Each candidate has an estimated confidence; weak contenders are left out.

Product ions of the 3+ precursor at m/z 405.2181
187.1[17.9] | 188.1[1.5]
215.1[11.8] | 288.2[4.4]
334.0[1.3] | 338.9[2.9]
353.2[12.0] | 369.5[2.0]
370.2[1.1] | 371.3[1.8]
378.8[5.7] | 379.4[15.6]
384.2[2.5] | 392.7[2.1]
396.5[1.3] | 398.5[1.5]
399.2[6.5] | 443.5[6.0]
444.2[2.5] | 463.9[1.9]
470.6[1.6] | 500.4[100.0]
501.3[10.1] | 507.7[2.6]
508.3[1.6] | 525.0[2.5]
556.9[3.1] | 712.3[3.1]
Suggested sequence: TLLC(cam)VSHDIR
Probability correct: 90%
Mods: carbamidomethylation on C4
Error: +3.3 ppm
Intensity explained: 63%
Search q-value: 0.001
Neutral mass: 1212.632 Da
Stretches of unproven order: L3-D8, I9-R10
Assignments:
187.1[17.9] <a2> | 188.1[1.5] <n/a>
215.1[11.8] <b2> | 288.2[4.4] <y2>
334.0[1.3] <n/a> | 338.9[2.9] <n/a>
353.2[12.0] <n/a> | 369.5[2.0] <n/a>
370.2[1.1] <n/a> | 371.3[1.8] <n/a>
378.8[5.7] <n/a> | 379.4[15.6] <n/a>
384.2[2.5] <n/a> | 392.7[2.1] <n/a>
396.5[1.3] <n/a> | 398.5[1.5] <n/a>
399.2[6.5] <precursor-H2O+++> | 443.5[6.0] <n/a>
444.2[2.5] <n/a> | 463.9[1.9] <n/a>
470.6[1.6] <n/a> | 500.4[100.0] <y8++>
501.3[10.1] <n/a> | 507.7[2.6] <n/a>
508.3[1.6] <n/a> | 525.0[2.5] <n/a>
556.9[3.1] <y9++> | 712.3[3.1] <n/a>

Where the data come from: Sample origin: Eubacterium limosum. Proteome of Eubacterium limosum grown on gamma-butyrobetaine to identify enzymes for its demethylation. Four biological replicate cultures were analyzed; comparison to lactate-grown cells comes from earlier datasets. Conditions of this sample: strain: ATCC 8486; genome: CP019962.1; material: cells; treatment: gamma-butyrobetaine as growth substrate; dose: 50 mM; medium: defined anaerobic low salt medium. Peptides were produced with trypsin as the protease. Acquisition was done on Orbitrap Fusion. Fragments were measured at unit resolution, so match them within 0.5 m/z.